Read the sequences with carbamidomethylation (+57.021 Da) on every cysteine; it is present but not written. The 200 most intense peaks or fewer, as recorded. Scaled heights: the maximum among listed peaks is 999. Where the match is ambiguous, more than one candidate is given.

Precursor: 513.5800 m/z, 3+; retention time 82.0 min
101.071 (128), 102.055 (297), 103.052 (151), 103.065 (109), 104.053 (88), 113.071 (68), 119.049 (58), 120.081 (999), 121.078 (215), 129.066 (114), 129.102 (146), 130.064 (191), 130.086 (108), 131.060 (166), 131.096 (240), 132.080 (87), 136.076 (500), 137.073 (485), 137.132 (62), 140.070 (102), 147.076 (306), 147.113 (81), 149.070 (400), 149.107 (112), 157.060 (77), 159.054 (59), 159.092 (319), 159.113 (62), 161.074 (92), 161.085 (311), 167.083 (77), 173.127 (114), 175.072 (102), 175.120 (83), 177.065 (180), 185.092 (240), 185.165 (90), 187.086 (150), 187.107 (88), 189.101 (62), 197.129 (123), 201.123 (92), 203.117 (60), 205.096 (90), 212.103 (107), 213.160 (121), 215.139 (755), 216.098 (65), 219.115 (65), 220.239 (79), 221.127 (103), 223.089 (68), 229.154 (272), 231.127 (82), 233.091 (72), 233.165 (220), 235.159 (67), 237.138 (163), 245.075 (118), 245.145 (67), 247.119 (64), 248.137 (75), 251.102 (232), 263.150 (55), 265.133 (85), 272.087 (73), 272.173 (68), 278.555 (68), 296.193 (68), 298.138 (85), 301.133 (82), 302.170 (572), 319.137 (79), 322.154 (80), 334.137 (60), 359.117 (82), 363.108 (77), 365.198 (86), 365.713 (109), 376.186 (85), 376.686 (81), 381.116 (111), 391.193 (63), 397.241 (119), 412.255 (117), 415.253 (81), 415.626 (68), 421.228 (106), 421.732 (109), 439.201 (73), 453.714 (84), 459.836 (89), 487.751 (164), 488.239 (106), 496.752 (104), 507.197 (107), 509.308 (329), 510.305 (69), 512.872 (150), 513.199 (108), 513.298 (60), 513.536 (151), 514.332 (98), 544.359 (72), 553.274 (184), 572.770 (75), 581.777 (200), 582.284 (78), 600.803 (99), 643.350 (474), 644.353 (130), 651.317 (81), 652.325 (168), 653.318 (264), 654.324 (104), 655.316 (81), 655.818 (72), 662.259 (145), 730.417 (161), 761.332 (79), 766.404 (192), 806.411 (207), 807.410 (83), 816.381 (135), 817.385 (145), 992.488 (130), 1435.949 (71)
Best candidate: QTFGMDEGEQLRK
ID confidence: 99%
Modifications: none | Theoretical neutral mass: 1537.7195 Da | Precursor error: -0.9 ppm | Explained intensity: 19% | Cleavages seen: 7 of 12 | Protein's organism: Physcomitrium patens | Measured neutral mass: 1537.718 Da | Stretches of unproven order: Q1-T2, D6-E7, G8-E9, Q10-R12
Peak labels: imm(F) (120.081) | imm(E) (102.055) | y10^2+ (581.777) | y9^2+ (553.274) | y8^2+ (487.751) | y6 (730.417) | y1-18 (129.102) | b6-18 (662.259) | a1 (101.071) | y7-18^2+ isotope (421.732) | y6^2+ (365.713) | y1-17 (130.086) | b2-18 (212.103) | y7-18^2+ (421.228) | imm(M) (104.053) | y11^2+ (655.316) | y1 (147.113) | y10^2+ isotope (582.284) | y10-18^2+ (572.770) | y11^2+ isotope (655.818) | y4 (544.359)

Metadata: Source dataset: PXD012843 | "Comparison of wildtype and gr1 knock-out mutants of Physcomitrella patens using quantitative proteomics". The sample was prepared from Physcomitrium patens. Sample details: material: protonema; treatment: high light; time: 1 h; mixed genotypes: wild type background (plastid roGFP2 sensor line) and gr1 knockout. The digestion used trypsin. The mass spectrometer used was Q Exactive, with HCD as the fragmentation method.